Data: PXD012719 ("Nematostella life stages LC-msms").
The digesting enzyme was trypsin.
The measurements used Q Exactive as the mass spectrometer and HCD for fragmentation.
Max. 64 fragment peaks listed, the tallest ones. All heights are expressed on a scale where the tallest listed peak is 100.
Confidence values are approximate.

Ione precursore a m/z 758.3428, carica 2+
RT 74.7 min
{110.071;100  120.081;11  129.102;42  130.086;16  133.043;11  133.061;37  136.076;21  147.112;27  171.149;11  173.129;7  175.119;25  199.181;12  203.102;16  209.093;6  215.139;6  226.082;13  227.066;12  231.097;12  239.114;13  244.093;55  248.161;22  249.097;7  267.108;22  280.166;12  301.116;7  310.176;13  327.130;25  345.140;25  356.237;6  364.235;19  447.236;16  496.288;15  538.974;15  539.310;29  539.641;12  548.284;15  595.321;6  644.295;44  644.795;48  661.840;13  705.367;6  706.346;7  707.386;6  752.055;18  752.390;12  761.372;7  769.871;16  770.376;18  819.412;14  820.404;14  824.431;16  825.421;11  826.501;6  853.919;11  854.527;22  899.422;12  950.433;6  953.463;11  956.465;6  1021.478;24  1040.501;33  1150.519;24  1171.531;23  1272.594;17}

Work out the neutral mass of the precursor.
1514.671 Da, from (m/z − 1.00728) × 2.

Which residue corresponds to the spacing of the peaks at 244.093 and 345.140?
Observed difference: 101.047. Matching residue: threonine (T). Residue mass: 101.048.

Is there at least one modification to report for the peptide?
No, there is none to report.

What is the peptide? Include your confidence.
DQTMSEYLTHYK (prob. 99%)

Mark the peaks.
147.11 is y1, 310.18 is y2, 447.24 is y3, 548.28 is y4, 824.43 is y6, 953.46 is y7, 1040.50 is y8, 1171.53 is y9, 1272.59 is y10, 244.09 is b2, 345.14 is b3, 129.10 is y1-H2O, 130.09 is y1-NH3, 226.08 is b2-H2O, 227.07 is b2-NH3, 327.13 is b3-H2O, 110.07 is immonium H, 136.08 is immonium Y

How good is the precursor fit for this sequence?
Using the theoretical m/z of 758.3428, one obtains an error of -0.1 ppm.